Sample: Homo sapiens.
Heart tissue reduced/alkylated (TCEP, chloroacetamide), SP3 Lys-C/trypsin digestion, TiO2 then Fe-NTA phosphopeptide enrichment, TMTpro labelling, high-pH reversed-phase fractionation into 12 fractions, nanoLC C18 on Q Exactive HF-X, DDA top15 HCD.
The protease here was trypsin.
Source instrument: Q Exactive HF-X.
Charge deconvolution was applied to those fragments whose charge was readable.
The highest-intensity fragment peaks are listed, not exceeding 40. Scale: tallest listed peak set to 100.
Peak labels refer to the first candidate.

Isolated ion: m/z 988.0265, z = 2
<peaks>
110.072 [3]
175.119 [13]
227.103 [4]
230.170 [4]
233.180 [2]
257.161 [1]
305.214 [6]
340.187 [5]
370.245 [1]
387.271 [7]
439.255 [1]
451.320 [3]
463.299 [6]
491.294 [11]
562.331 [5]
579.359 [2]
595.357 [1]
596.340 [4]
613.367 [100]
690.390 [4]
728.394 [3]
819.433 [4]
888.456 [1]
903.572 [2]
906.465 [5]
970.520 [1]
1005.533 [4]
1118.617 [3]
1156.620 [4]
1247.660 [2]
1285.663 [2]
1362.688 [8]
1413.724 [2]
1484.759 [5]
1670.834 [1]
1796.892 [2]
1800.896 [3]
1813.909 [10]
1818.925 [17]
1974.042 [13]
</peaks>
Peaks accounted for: y1 +R at 175.119; y3 +LV at 387.271; y5 +PE at 613.367; y6 +D at 728.394; y8 +IE at 970.520; y10 +SV at 1156.620; y11 +E at 1285.663; y12 +Q at 1413.724; y13 +A at 1484.759; b1 +[TMTpro]-W at 491.294; b2 +A at 562.331; b3 +Q at 690.390; b4 +E at 819.433; b5 +S at 906.465; b6 +V at 1005.533; b7 +I at 1118.617; b8 +E at 1247.660; b9 +D at 1362.688; y2-NH3 at 257.161; y3-NH3 at 370.245; y5-H2O at 595.357; y5-NH3 at 596.340; b5-H2O at 888.456; a1 at 463.299; internal-PE at 227.103; internal-PEL at 340.187; internal-PELV at 439.255; tag ion at 305.214
Ranking:
1) [TMTpro]-WAQESVIEDPELVR 0.99
Calculated monoisotopic mass: 1974.0383 Da
Precursor error: +0.1 ppm
Intensity explained: 78%
Cleavages seen: 11 of 13
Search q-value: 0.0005
From protein: Ryanodine receptor 2 (RYR2, Q92736)
Residues: 2069-2082
Taxon: Homo sapiens
Precursor neutral mass: 1974.038 Da
Stretches of unproven order: P10-E11, L12-V13